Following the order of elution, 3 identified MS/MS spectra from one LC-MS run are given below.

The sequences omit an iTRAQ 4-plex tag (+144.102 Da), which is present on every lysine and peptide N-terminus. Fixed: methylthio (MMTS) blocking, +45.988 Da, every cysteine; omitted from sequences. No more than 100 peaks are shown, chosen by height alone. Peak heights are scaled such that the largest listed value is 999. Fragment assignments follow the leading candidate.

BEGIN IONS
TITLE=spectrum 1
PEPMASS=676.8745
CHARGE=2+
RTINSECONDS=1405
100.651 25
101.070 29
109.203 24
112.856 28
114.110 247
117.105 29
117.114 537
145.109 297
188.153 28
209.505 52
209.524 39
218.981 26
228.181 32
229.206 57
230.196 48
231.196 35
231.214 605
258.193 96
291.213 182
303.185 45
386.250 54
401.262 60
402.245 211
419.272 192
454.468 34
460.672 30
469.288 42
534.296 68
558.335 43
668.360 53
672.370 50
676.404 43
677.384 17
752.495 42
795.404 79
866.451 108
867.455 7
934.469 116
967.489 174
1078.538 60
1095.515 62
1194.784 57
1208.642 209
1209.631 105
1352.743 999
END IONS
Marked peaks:
m/z 101.070: Q immonium
m/z 114.110: tag reporter
m/z 117.105: tag reporter
m/z 117.114: tag reporter
m/z 145.109: intact tag
m/z 230.196: a1
m/z 258.193: b1
m/z 291.213: y1
m/z 386.250: b2
m/z 401.262: y2-H2O
m/z 402.245: y2-NH3
m/z 419.272: y2
m/z 469.288: b3-H2O
m/z 534.296: y3
m/z 558.335: b4
m/z 668.360: precursor-NH3²⁺
m/z 672.370: b5
m/z 795.404: y5
m/z 866.451: y6
m/z 867.455: y6 M+1
m/z 934.469: b7
m/z 967.489: y7
m/z 1078.538: y8-NH3
Putative peptide: LQTANFDQK
ID confidence: confident, 99%

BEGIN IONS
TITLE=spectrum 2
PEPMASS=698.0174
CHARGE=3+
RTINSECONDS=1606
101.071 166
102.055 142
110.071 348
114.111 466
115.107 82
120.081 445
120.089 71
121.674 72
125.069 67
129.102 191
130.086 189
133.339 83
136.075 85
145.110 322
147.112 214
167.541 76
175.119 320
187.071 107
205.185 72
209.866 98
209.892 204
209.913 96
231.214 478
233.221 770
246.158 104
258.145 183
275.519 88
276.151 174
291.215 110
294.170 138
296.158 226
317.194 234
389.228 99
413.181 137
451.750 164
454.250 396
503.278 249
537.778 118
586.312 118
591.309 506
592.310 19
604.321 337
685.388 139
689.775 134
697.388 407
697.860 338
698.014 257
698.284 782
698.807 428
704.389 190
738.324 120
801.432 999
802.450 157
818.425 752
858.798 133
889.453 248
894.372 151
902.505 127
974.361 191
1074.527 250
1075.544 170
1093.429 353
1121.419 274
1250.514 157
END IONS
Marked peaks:
m/z 102.055: E immonium
m/z 110.071: H immonium
m/z 114.111: tag reporter
m/z 115.107: tag reporter
m/z 145.110: intact tag
m/z 175.119: y1
m/z 187.071: int. DA
m/z 246.158: y2
m/z 276.151: b1
m/z 296.158: y5²⁺
m/z 317.194: y3
m/z 389.228: b2
m/z 451.750: y8²⁺
m/z 454.250: y4
m/z 503.278: b3
m/z 537.778: y10²⁺
m/z 586.312: b4-H2O
m/z 591.309: y5
m/z 592.310: y5 M+1
m/z 604.321: b4
m/z 685.388: b5-H2O
m/z 698.014: precursor³⁺
m/z 704.389: y6
m/z 801.432: y7
m/z 818.425: b6
m/z 889.453: b7
m/z 902.505: y8
m/z 1074.527: y10
Putative peptide: MLNTVDAEGDTPLHHAAR
ID confidence: confident, 99%

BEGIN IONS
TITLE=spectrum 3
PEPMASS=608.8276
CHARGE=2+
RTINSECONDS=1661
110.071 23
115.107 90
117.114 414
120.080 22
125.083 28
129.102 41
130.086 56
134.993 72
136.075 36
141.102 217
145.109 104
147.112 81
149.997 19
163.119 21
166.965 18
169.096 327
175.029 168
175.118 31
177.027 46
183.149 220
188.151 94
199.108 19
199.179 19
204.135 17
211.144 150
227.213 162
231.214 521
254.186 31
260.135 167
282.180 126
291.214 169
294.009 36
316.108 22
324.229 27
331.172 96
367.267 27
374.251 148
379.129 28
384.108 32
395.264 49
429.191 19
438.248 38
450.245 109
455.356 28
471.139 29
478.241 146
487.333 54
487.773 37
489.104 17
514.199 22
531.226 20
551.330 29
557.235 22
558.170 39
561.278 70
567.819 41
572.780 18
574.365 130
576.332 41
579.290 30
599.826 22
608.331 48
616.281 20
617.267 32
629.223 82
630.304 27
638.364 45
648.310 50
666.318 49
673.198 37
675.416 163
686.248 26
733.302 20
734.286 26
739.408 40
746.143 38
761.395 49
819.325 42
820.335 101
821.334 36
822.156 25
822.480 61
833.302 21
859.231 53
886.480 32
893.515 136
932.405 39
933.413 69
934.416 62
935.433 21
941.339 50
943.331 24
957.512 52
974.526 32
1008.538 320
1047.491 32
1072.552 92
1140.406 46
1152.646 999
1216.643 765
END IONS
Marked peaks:
m/z 115.107: tag reporter
m/z 117.114: tag reporter
m/z 120.080: F immonium
m/z 145.109: intact tag
m/z 260.135: b1
m/z 291.214: y1
m/z 331.172: b2
m/z 374.251: y2-CH4SO
m/z 438.248: y2
m/z 450.245: a3
m/z 478.241: b3
m/z 487.333: y3-CH4SO
m/z 551.330: y3
m/z 561.278: b4-H2O
m/z 574.365: y4-CH4SO
m/z 579.290: b4
m/z 599.826: precursor-H2O²⁺
m/z 638.364: y4
m/z 648.310: b5-H2O
m/z 666.318: b5
m/z 675.416: y5-CH4SO
m/z 739.408: y5
m/z 761.395: b6-H2O
m/z 822.480: y6-CH4SO
m/z 886.480: y6
m/z 893.515: y7-CH4SO
m/z 957.512: y7
m/z 1216.643: precursor
Putative peptide: DAFTSLM[+15.9949]K
ID confidence: probable, 90%

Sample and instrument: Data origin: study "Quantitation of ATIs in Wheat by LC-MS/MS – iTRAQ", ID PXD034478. Species in the dataset: Triticum aestivum and Triticum turgidum subsp. durum. Amylase/trypsin inhibitors (ATIs) were silenced in common wheat (Bobwhite, by RNAi) and durum wheat (Svevo, by CRISPR-Cas9 editing), and controls and silenced lines were compared by several LC-MS/MS quantitation approaches. In this iTRAQ dataset each durum or common wheat repetition combined the control cultivar (two channels) and one silenced line (two channels) in a 4-plex, fractionated into 12 high-pH fractions. Experimental condition: material: wholemeal flour (grain); extract: total extractable protein (50% 1-propanol, Tris-HCl, DTT), tryptic peptides; itraq mix: control cultivar (114, 116) and ATI-silenced line (115, 117). Digestion was done with trypsin. Mass spectrometer: Q Exactive HF.